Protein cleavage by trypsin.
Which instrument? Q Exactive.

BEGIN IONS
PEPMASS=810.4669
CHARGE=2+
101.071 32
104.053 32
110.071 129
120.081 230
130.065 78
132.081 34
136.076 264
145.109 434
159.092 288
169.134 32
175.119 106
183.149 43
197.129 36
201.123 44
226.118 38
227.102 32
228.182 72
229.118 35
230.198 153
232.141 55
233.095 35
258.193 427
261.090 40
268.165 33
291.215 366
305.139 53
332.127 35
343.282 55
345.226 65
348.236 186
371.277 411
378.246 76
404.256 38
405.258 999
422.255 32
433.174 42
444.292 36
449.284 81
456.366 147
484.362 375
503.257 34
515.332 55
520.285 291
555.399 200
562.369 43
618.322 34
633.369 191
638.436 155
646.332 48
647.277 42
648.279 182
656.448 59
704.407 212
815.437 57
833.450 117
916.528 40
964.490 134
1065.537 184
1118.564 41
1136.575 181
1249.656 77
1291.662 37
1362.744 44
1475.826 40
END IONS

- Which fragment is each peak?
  {"291.215": "y1", "348.236": "y2", "405.258": "y3", "520.285": "y4", "633.369": "y5", "704.407": "y6", "833.450": "y7", "964.490": "y8", "1065.537": "y9", "1136.575": "y10", "1249.656": "y11", "1362.744": "y12", "258.193": "b1", "371.277": "b2", "484.362": "b3", "555.399": "b4", "656.448": "b5", "916.528": "b7", "503.257": "y4-NH3", "815.437": "y7-H2O", "1118.564": "y10-H2O", "638.436": "b5-H2O", "230.198": "a1", "343.282": "a2", "456.366": "a3", "201.123": "int LN(deam)-CO", "229.118": "int LN(deam)", "233.095": "int TM", "261.090": "int ME", "332.127": "int MEA", "433.174": "int ATME", "104.053": "imm M", "145.109": "cleaved tag"}

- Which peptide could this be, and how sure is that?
  (itraq4)-LLLATMEALN(deam)GGK(itraq4) (confidence 0.99)

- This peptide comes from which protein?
  Aldehyde dehydrogenase 1A1 (Aldh1a1, P24549), residues 101 to 113.

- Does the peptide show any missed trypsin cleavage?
  None.

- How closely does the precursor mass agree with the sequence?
  -0.9 ppm, based on a calculated m/z of 810.4677.